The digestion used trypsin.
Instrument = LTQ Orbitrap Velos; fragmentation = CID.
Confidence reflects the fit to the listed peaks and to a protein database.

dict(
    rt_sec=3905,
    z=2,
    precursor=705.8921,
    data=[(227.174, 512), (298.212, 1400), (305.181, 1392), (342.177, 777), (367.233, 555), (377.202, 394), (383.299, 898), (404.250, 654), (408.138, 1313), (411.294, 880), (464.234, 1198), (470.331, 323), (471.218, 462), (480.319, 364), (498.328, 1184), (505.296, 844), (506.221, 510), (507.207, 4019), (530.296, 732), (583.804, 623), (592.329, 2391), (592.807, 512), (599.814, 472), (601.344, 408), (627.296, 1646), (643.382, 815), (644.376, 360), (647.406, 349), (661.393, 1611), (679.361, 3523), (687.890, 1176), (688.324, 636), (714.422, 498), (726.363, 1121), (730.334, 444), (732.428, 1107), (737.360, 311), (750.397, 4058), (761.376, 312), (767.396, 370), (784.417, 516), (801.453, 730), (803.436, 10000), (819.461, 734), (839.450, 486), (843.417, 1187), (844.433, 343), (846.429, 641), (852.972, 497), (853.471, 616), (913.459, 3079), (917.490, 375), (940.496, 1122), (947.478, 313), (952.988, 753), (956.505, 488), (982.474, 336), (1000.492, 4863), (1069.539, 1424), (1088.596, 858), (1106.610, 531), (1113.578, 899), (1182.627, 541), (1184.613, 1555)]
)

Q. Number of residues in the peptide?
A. 14 amino acid residues.

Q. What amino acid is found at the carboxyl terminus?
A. K, lysine.

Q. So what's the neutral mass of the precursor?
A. 1409.770 Da [(m/z − 1.00728) × 2].

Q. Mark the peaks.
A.
m/z 305.181: y3
m/z 404.250: y4
m/z 505.296: y5
m/z 592.329: y6
m/z 679.361: y7
m/z 750.397: y8
m/z 913.459: y9
m/z 1000.492: y10
m/z 1113.578: y11
m/z 1184.613: y12
m/z 592.807: y12++
m/z 227.174: b2
m/z 298.212: b3
m/z 411.294: b4
m/z 498.328: b5
m/z 661.393: b6
m/z 732.428: b7
m/z 819.461: b8
m/z 1106.610: b11
m/z 982.474: y10-H2O
m/z 583.804: y12-H2O++
m/z 480.319: b5-H2O
m/z 643.382: b6-H2O
m/z 714.422: b7-H2O
m/z 801.453: b8-H2O
m/z 1088.596: b11-H2O
m/z 383.299: a4
m/z 470.331: a5

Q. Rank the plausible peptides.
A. LLALSYASSTVSAK (99%)

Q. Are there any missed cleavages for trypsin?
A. None were missed.

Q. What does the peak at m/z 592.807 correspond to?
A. m/z 592.807 corresponds to y12++, i.e. the last 12 residues (ALSYASSTVSAK), charge 2+.